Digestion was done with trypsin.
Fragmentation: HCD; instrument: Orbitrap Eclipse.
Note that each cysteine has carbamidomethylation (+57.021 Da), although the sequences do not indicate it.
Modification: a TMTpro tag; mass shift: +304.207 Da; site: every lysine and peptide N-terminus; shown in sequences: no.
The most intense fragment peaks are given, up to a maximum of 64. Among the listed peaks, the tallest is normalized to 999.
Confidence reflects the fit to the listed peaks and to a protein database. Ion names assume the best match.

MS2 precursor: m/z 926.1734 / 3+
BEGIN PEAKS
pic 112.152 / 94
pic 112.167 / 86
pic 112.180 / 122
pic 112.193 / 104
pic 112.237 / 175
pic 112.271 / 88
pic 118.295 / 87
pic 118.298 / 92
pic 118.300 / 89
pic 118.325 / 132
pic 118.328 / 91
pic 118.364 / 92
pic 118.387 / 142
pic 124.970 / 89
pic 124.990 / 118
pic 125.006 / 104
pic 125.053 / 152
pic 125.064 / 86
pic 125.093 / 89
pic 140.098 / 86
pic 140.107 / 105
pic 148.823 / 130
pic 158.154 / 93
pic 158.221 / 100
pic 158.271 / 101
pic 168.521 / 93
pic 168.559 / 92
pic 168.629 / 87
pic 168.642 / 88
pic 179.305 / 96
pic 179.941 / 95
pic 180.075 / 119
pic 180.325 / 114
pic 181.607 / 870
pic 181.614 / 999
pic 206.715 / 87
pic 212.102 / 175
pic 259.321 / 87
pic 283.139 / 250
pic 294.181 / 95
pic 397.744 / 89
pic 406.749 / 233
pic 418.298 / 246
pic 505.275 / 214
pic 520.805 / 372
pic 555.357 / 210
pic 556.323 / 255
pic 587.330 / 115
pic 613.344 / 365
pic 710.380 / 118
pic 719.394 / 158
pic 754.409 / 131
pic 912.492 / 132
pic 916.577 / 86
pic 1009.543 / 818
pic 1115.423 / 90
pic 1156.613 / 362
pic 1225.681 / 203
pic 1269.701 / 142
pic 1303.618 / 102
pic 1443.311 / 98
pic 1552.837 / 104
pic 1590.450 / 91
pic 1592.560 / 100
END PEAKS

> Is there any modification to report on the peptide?
No modification to report.

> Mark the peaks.
int(ANP)	283.139
int(PPV)	294.181
b5-H2O 2+	397.744
b5 2+	406.749
b1	418.298
y9 2+	505.275
b7 2+	520.805
b2	555.357
b8 2+	556.323
y5	587.330
b9 2+	613.344
b11-NH3 2+	710.380
b12 2+	754.409
y8	912.492
y9	1009.543
y10	1156.613
b9	1225.681
y11	1269.701

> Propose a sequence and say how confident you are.
LHLSGIDANPNALFPPVEFPAPR [high]

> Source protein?
Fatty acid synthase (FASN, P49327), residues 803 to 825.

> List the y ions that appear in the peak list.
y5, y8, y9, y10 and y11.

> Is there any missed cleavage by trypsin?
Count: 0.